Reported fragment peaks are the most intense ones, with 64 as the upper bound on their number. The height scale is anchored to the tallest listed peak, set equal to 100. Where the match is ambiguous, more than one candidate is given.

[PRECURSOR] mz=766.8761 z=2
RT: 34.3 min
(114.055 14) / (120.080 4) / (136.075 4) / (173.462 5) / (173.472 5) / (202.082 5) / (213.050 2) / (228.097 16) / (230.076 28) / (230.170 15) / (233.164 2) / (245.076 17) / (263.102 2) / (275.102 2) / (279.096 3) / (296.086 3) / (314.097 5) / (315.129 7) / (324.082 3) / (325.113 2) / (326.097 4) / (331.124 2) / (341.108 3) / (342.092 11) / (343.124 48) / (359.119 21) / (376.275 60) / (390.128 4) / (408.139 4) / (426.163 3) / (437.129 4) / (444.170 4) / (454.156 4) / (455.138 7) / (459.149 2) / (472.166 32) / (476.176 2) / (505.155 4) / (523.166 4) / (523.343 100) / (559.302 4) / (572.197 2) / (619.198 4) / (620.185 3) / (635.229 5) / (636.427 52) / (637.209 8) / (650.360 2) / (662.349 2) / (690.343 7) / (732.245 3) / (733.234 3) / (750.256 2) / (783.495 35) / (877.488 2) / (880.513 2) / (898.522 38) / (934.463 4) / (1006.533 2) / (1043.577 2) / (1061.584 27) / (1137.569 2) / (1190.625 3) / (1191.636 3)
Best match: (+42.01)-ANDEYDFLFK(+229.16) [0.99]
Monoisotopic mass: 1531.7398 Da; From protein: Putative GTP-binding protein (CTHT_0004810, G0RXZ2); Location: 2-11; Species: Chaetomium thermophilum; Precursor neutral mass: 1531.738 Da
Annotated peaks:
523.343  y2
376.275  y1
636.427  y3
343.124  b3
898.522  y5
783.495  y4
472.166  b4
230.076  int ND
1061.584  y6
359.119  int NDE
245.076  int DE
228.097  b2
230.170  intact tag
114.055  b1
315.129  a3
455.138  b4-NH3
635.229  b5
202.082  int ND-CO
408.139  int DEY
454.156  b4-H2O
136.075  imm. Y
120.080  imm. F
326.097  b3-NH3
390.128  int DEY-H2O
523.166  int DEYD
444.170  a4
279.096  int YD
1191.636  y7 M+1
1190.625  y7
426.163  int YDF
341.108  int NDE-H2O
732.245  b6-H2O
733.234  b6-NH3
880.513  y5-H2O
325.113  b3-H2O
750.256  b6
1043.577  y6-H2O
263.102  int DF
Another precursor seems to contribute: (+229.16)-QSNMPFVQMENISQFLR (3+), giving b3 559.302, y5 650.360, b4 690.343, y7 877.488, b6 934.463, y8 1006.533, y9 1137.569

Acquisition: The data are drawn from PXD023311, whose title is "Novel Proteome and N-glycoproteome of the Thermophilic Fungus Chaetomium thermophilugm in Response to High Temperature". Sample: Thermochaetoides thermophila. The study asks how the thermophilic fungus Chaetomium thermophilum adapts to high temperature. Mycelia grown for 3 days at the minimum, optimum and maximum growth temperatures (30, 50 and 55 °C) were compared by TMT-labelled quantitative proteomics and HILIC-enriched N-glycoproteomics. The protease used was trypsin. The instrument was Q Exactive Plus, and the fragmentation method was HCD.